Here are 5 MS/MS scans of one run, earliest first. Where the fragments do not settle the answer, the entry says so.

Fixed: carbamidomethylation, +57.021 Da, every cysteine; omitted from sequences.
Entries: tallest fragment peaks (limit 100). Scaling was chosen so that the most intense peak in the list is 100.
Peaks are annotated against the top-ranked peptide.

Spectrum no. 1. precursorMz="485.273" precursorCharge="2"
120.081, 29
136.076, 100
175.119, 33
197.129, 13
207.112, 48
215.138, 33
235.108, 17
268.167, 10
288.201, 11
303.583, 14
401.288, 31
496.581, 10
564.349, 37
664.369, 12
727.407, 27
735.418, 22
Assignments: 136.076 (imm(Y)), 564.349 (y4), 215.138 (a2), 175.119 (y1), 401.288 (y3), 727.407 (y5), 288.201 (y2)
Call: EIYYLIR
Confidence: probable, 95%
Calculated monoisotopic mass: 968.5331 Da
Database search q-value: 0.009
Protein match: phenylalanine--tRNA ligase (H312_00853, A0A059F3A1)
Protein positions: 142-148

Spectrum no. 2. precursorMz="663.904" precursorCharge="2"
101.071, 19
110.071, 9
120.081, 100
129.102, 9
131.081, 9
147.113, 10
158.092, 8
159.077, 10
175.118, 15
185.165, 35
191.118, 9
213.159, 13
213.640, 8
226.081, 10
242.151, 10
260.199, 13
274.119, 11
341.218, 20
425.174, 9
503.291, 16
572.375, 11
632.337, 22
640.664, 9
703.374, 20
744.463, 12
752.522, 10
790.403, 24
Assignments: 185.165 (a2), 341.218 (b3), 101.071 (imm(Q)), 260.199 (y2), 213.159 (b2), 744.463 (y8), 572.375 (y6), 242.151 (int(AIG)), 147.113 (y1), 129.102 (y1-H2O)
Call: VIQLETAIGAAIK
Confidence: probable, 95%
Calculated monoisotopic mass: 1325.7919 Da
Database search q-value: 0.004
Protein match: UTP--glucose-1-phosphate uridylyltransferase (H312_00480, A0A059F400)
Protein positions: 331-343

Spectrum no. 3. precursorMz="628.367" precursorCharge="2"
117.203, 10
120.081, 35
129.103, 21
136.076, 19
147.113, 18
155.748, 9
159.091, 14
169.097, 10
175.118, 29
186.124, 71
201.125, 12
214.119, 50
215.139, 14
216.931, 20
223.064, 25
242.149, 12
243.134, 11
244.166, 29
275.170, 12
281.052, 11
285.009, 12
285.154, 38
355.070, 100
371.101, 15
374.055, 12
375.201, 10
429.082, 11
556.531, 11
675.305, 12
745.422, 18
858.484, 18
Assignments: 186.124 (a2), 214.119 (b2), 285.154 (b3), 129.103 (y1-H2O), 745.422 (y6), 858.484 (y7), 147.113 (y1), 275.170 (y2)
Call: NVALILDEIQK
Confidence: probable, 90%
Calculated monoisotopic mass: 1254.7184 Da
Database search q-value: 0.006
Protein match: Uncharacterized protein (H312_01445, A0A059F1K3)
Protein positions: 77-87

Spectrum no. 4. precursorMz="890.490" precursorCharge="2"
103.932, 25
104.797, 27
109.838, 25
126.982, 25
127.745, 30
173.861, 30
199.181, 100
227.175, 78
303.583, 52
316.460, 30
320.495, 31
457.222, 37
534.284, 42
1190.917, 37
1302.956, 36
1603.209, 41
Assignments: 199.181 (a2), 227.175 (b2), 534.284 (y5)
Call: IILDDLLSSYLTATNK
Confidence: uncertain, 60%

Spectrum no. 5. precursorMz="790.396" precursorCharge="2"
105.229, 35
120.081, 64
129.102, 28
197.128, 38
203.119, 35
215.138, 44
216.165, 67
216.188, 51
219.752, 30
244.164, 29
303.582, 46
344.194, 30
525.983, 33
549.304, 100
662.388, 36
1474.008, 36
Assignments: 549.304 (y5), 120.081 (imm(F)), 215.138 (b2), 197.128 (b2-H2O), 662.388 (y6), 344.194 (b3-H2O), 129.102 (y1-H2O)
Call: ITFMDYFIPSFAK
Confidence: probable, 90%
Calculated monoisotopic mass: 1578.7792 Da
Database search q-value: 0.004
Protein match: Clathrin/coatomer adaptor adaptin-like N-terminal domain-containing protein (H312_00495, A0A059F417)
Protein positions: 664-676

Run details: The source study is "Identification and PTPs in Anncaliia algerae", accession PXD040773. Biological source: Anncaliia algerae. Digest: trypsin. Measured on Q Exactive HF (HCD).